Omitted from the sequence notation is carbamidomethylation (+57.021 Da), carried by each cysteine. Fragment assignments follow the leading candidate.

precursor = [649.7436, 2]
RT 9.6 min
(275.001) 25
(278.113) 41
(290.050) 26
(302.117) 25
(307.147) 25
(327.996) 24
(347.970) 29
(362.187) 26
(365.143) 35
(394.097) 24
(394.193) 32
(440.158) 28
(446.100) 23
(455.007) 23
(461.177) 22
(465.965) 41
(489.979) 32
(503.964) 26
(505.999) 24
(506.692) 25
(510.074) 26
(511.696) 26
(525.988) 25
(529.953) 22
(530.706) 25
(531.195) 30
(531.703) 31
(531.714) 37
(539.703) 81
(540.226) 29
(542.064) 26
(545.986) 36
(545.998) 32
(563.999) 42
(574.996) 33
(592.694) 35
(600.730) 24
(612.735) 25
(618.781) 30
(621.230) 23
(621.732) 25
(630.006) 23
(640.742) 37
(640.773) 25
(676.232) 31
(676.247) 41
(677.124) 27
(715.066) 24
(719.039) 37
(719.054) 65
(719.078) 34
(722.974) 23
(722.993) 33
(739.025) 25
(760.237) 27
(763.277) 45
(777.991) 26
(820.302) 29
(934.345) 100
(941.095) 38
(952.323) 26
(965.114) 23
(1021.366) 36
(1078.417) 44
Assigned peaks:
y10	934.345
y12^2	539.703
y7	763.277
y6	676.247
b3	278.113
prec-H2O^2	640.742
y11	1021.366
b4	365.143
y12-NH3^2	531.195
y8	820.302
y13^2 iso1	621.732
y12-H2O^2	530.706
y13^2	621.230
b6-H2O	461.177
Rank 1: GYGSGGGSGGY(+79.97)GSR
Confidence: very strong, 98%
Runners-up: -
PTMs: phosphorylation on Y11; Calculated monoisotopic mass: 1297.4725 Da; Precursor mass error: +0.1 ppm; Share of listed intensity explained: 28%; Bond coverage: 7 of 13; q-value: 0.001; Species: Homo sapiens; Neutral mass: 1297.473 Da; Specificity: one end was not made by the enzyme; Residues whose order the peaks leave open: G9-R14

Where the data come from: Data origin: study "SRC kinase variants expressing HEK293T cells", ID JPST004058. Taxonomy: Homo sapiens. Experimental condition: strain: HEK293T; material: cell lysate; extract: TiO2 phosphopeptide enrichment. Protease: trypsin.